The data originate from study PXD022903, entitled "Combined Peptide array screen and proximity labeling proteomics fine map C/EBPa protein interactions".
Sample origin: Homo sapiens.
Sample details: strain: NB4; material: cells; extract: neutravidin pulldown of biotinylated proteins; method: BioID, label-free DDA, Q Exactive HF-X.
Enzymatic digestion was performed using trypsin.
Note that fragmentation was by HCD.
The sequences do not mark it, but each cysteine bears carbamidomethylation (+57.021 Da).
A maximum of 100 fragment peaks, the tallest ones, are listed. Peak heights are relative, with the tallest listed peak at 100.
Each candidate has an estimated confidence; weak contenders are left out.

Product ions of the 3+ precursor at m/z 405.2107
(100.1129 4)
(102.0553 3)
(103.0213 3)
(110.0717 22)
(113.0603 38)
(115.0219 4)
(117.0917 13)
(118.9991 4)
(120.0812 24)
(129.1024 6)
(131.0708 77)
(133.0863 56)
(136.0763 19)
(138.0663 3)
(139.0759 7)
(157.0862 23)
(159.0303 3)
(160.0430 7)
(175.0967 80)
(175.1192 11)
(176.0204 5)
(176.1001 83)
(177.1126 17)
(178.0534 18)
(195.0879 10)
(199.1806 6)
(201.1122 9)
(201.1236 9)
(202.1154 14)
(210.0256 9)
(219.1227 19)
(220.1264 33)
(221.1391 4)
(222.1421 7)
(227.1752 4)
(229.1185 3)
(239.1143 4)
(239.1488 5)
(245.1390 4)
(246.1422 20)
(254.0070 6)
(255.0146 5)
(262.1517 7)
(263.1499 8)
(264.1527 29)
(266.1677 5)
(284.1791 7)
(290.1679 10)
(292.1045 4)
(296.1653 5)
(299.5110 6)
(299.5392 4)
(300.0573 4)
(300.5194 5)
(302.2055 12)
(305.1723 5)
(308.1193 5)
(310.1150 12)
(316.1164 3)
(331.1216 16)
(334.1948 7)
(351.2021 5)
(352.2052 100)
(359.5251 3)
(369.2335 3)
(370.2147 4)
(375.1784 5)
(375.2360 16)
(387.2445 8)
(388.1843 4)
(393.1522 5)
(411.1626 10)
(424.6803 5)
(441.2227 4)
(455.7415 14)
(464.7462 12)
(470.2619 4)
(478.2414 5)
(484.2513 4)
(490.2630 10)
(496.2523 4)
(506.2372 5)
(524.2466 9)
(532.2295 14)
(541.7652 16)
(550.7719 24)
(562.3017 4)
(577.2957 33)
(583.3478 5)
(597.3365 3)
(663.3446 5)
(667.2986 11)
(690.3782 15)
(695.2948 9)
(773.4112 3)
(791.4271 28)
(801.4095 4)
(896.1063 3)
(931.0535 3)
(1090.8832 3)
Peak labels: 175.12 -> y1 +R, 262.15 -> y2 +S, 375.24 -> y3 +L, 490.26 -> y4 +D, 577.30 -> y5 +S, 690.38 -> y6 +I, 791.43 -> y7 +T, 464.75 -> y8^2 +H, 550.77 -> y10^2 +DG, 229.12 -> b2 +LD, 524.25 -> b5 +GHT, 773.41 -> y7-H2O, 455.74 -> y8-H2O^2, 484.25 -> y9-H2O^2, 541.77 -> y10-H2O^2, 506.24 -> b5-H2O, 201.12 -> a2, 496.25 -> a5, 110.07 -> H immonium
Sequence: LDGHTISDLSR (99%)
PTMs: none | Monoisotopic mass: 1212.6099 Da | Mass error: +0.3 ppm | Intensity explained: 19% | Bonds covered: 10 of 10 | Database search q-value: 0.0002 | Protein: Myb-related protein B (MYBL2, P10244) | Position in protein: 373-383 | Precursor neutral mass: 1212.610 Da | Residues the ladder does not order: none